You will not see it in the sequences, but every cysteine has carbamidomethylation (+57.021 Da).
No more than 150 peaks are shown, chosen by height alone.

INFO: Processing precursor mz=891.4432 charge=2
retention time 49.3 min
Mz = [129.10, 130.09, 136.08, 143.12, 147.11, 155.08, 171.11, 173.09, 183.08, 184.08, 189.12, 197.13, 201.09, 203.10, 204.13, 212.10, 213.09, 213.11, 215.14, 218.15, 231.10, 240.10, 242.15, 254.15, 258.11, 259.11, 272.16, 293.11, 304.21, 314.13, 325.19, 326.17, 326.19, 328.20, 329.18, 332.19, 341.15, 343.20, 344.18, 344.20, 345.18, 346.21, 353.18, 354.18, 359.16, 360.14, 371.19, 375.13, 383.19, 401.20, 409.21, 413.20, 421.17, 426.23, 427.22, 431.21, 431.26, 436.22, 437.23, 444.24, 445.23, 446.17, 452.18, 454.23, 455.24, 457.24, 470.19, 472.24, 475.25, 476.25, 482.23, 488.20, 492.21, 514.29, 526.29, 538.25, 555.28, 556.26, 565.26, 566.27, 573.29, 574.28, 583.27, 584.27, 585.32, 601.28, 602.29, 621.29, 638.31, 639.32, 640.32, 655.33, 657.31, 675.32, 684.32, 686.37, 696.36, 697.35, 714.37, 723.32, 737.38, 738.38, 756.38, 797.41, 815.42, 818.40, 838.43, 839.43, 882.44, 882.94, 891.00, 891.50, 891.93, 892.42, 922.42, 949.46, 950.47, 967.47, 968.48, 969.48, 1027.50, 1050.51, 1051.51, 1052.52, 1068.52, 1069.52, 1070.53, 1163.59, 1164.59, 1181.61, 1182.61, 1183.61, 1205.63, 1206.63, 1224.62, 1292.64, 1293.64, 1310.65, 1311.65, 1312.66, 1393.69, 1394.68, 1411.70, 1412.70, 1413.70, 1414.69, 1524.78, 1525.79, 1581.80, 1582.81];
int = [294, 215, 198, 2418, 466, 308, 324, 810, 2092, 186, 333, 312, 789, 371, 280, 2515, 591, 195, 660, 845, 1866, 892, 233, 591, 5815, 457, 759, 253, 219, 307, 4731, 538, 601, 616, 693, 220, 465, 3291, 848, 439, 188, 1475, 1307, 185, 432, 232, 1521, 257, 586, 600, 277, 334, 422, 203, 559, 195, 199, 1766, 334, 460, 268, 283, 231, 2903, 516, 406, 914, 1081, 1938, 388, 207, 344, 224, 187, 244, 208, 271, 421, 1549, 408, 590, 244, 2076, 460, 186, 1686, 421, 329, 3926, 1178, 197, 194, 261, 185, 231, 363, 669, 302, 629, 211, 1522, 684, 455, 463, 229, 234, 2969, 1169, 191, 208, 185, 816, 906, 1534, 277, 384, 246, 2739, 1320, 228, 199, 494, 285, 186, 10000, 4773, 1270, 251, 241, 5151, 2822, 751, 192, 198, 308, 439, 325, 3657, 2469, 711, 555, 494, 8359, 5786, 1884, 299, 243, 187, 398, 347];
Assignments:
147.11,y1 +K
218.15,y2 +A
346.21,y3 +Q
475.25,y4 +E
638.31,y5 +Y
737.38,y6 +V
838.43,y7 +T
967.47,y8 +E
1068.52,y9 +T
1181.61,y10 +I
1310.65,y11 +E
1411.70,y12 +T
1524.78,y13 +I
1581.80,y14 +G
201.09,b2 +EA
258.11,b3 +G
371.19,b4 +I
472.24,b5 +T
601.28,b6 +E
714.37,b7 +I
815.42,b8 +T
129.10,y1-H2O
130.09,y1-NH3
328.20,y3-H2O
329.18,y3-NH3
457.24,y4-H2O
621.29,y5-NH3
949.46,y8-H2O
1050.51,y9-H2O
1163.59,y10-H2O
1292.64,y11-H2O
1393.69,y12-H2O
183.08,b2-H2O
240.10,b3-H2O
353.18,b4-H2O
454.23,b5-H2O
583.27,b6-H2O
696.36,b7-H2O
797.41,b8-H2O
1027.50,b10-H2O
173.09,a2
343.20,a4
444.24,a5
573.29,a6
686.37,a7
882.44,prec-H2O++
143.12,GI-CO internal
171.11,GI internal
197.13,IT-H2O internal
203.10,TE-CO internal
213.09,TE-H2O internal
215.14,IT internal
231.10,TE internal
242.15,AGI internal
254.15,GIT-H2O internal
272.16,GIT internal
293.11,YE internal
326.17,ITE-H2O internal
344.18,ITE internal
401.20,GITE internal
421.17,YEQ internal
431.21,TETV internal
445.23,TEIT internal
492.21,YEQA internal
136.08,Imm-Y
184.08,b2-H2O iso1
259.11,b3 iso1
344.20,a4 iso1
345.18,ITE internal iso1
354.18,b4-H2O iso1
455.24,b5-H2O iso1
476.25,y4 iso1
584.27,b6-H2O iso1
602.29,b6 iso1
639.32,y5 iso1
640.32,y5 iso2
738.38,y6 iso1
839.43,y7 iso1
882.94,prec-H2O++ iso1
950.47,y8-H2O iso1
968.48,y8 iso1
969.48,y8 iso2
1069.52,y9 iso1
1070.53,y9 iso2
1164.59,y10-H2O iso1
1182.61,y10 iso1
1183.61,y10 iso2
1293.64,y11-H2O iso1
1311.65,y11 iso1
1312.66,y11 iso2
1394.68,y12-H2O iso1
1412.70,y12 iso1
1413.70,y12 iso2
1414.69,y12 iso3
1525.79,y13 iso1
1582.81,y14 iso1
Proposed peptide: EAGITEITETVYEQAK
How sure: confident, 99%
Modifications: none
Calculated mass: 1780.8731 Da
Precursor error: -0.7 ppm
Cleavages seen: 14 of 15
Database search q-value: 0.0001
Protein match: Protochlorophillide reductase 57 kD subunit (bchB, P73480)
Residues: 64-79
Observed mass: 1780.872 Da

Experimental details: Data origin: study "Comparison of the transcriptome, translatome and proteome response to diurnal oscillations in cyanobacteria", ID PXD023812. The sample derives from Synechocystis sp. PCC 6803 substr. GT-I. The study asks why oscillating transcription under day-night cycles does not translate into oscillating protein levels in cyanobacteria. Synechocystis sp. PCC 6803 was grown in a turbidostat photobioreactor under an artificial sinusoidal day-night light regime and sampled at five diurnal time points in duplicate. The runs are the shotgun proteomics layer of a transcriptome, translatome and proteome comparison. Recorded for this sample: strain: PCC 6803 substrain GT-I; material: cells; medium: BG-11; setting: turbidostat photobioreactor, artificial day-night light regime, 7% CO2. enzyme=trypsin. Acquisition details: instrument Q Exactive HF, fragmentation HCD.